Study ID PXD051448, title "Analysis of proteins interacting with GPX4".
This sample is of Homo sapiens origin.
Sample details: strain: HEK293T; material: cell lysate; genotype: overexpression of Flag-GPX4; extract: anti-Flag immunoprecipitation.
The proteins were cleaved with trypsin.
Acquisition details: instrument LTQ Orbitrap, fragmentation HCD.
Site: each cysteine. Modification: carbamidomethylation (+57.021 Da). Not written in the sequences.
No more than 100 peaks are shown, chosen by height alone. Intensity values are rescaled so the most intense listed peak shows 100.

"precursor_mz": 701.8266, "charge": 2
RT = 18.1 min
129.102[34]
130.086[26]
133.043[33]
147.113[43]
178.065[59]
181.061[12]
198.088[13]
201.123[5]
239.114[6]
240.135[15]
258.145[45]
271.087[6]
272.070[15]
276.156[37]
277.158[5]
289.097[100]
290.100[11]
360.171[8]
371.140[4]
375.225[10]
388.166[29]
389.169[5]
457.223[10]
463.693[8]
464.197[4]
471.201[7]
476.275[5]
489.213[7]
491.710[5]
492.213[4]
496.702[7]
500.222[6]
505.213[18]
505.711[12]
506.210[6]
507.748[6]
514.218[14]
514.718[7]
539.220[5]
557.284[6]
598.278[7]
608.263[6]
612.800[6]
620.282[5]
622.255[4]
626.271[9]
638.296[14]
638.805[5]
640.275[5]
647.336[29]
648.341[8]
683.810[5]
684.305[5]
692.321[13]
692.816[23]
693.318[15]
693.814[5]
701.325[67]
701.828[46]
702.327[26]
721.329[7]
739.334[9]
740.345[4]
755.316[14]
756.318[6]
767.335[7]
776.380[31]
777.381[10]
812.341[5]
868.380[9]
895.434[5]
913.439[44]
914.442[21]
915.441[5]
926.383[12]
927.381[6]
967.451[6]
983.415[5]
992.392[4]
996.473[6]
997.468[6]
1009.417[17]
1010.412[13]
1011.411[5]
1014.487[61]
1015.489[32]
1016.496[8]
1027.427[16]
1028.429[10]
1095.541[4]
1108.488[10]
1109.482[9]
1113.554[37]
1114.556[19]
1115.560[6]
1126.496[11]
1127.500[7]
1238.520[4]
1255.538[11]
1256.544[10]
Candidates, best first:
  CQVTHEGDTVEK - high
Monoisotopic mass: 1401.6194 Da | Bond coverage: 10 of 11 | Measured neutral mass: 1401.639 Da | Termini: one end was not made by the enzyme | Residues the ladder does not order: C1-Q2
Matched peaks: 129.10 (y1-H2O+) | 130.09 (y1-NH3+) | 133.04 (a1+) | 147.11 (y1+) | 258.15 (y2-H2O+) | 271.09 (b2-H2O+) | 272.07 (b2-NH3+) | 276.16 (y2+) | 277.16 (y2+ isotope) | 289.10 (b2+) | 290.10 (b2+ isotope) | 360.17 (a3+) | 371.14 (b3-NH3+) | 375.23 (y3+) | 388.17 (b3+) | 389.17 (b3+ isotope) | 471.20 (b4-H2O+) | 476.28 (y4+) | 489.21 (b4+) | 598.28 (a5+) | 608.26 (b5-H2O+) | 612.80 (y11-H2O++) | 626.27 (b5+) | 692.82 (precursor-H2O++) | 693.32 (precursor-H2O++ isotope) | 693.81 (precursor-H2O++ 2nd isotope) | 755.32 (b6+) | 756.32 (b6+ isotope) | 812.34 (b7+) | 1238.52 (b11-H2O+)